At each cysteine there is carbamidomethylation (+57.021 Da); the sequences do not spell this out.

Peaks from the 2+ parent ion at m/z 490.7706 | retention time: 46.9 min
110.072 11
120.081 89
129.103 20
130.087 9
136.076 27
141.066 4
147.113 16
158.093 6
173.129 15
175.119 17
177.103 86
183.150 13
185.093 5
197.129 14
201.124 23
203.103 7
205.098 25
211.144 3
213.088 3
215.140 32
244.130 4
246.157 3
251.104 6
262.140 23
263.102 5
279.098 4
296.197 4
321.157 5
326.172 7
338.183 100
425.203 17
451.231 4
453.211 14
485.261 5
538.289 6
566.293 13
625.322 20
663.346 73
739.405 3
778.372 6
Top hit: ELISLYDK
Chance of being right: 99%
Elemental formula: C45H73N9O15
Precursor mass error: +4.1 ppm
Matched intensity: 23%
Bond coverage: 5 of 7
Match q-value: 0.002
Precursor neutral mass: 979.527 Da
Identified fragments: 147.113: y1, 262.140: y2, 425.203: y3, 538.289: y4, 625.322: y5, 129.103: y1-H2O, 130.087: y1-NH3, 244.130: y2-H2O, 215.140: a2, 136.076: immonium Y
Further peaks fit a co-eluting peptide: GFDPIDYR (2+, m/z 491.74): 175.119: y1, 205.098: b2, 338.183: y2, 453.211: y3, 566.293: y4, 663.346: y5, 778.372: y6

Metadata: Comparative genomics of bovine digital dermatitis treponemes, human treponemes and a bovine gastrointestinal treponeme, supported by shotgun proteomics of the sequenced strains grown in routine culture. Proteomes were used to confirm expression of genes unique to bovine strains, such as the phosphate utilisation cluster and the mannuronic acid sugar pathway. Conditions of this sample: material: cell pellet. Digest: trypsin. Source instrument: Q Exactive.